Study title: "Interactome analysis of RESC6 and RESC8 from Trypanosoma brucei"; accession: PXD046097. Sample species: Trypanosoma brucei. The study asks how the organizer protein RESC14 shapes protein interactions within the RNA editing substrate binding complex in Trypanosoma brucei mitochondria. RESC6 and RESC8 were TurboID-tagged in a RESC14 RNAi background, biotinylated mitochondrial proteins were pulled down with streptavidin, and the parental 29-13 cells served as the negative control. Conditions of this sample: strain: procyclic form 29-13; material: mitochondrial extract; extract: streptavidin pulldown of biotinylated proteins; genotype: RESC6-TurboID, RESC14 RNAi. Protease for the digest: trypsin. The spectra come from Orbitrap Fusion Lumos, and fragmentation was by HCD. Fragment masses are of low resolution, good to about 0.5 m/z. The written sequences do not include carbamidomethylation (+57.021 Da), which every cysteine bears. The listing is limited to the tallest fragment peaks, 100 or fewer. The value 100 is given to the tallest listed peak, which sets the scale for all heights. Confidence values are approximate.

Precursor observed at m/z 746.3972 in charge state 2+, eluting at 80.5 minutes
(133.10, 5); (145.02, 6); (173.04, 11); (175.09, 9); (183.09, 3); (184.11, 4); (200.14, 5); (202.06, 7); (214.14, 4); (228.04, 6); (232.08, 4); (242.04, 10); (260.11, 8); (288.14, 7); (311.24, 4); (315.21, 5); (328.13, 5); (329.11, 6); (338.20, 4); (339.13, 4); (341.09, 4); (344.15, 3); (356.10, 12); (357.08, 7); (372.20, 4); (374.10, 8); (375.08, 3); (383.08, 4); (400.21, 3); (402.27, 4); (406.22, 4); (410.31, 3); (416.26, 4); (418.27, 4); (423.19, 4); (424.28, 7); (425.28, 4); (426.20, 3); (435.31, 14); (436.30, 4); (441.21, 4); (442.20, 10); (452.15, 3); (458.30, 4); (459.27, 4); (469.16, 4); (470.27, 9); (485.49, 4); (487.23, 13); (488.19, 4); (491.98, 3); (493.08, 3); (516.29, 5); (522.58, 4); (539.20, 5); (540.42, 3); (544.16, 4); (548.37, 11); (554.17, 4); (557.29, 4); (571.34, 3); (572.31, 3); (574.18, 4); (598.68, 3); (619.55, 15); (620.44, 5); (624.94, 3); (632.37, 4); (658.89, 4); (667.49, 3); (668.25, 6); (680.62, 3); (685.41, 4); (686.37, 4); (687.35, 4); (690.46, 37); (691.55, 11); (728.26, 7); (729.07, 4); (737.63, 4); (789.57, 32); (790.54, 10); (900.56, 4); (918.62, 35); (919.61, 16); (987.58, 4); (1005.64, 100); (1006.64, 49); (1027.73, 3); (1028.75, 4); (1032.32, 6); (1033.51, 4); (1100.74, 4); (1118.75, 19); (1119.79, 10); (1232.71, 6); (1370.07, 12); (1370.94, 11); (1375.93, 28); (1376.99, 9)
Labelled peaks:
- 145.02: a2
- 173.04: b2
- 175.09: y1
- 232.08: a3
- 242.04: b3-H2O
- 260.11: b3
- 356.10: b4-H2O
- 374.10: b4
- 418.27: y3-NH3
- 435.31: y3
- 436.30: y3 M+1
- 459.27: a5
- 469.16: b5-H2O
- 470.27: b5-NH3
- 487.23: b5
- 488.19: b5 M+1
- 548.37: y4
- 557.29: b6-NH3
- 574.18: b6
- 619.55: y5
- 620.44: y5 M+1
- 685.41: b7-H2O
- 690.46: y6
- 691.55: y6 M+1
- 789.57: y7
- 790.54: y7 M+1
- 900.56: y8-H2O
- 918.62: y8
- 919.61: y8 M+1
- 987.58: y9-H2O
- 1005.64: y9
- 1006.64: y9 M+1
- 1100.74: y10-H2O
- 1118.75: y10
- 1119.79: y10 M+1
- 1232.71: y11
Likeliest peptide: DGSNLSEVAALFLR [99%]
Elemental formula: C65H106N18O22; Precursor error: +4.6 ppm; Intensity explained: 61%; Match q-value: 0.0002; Protein: CH-like domain-containing protein (Tb08.29H22.870, Q57VY9); Protein positions: 346-359; Precursor neutral mass: 1490.780 Da; Residues whose order the peaks leave open: D1-G2, F12-L13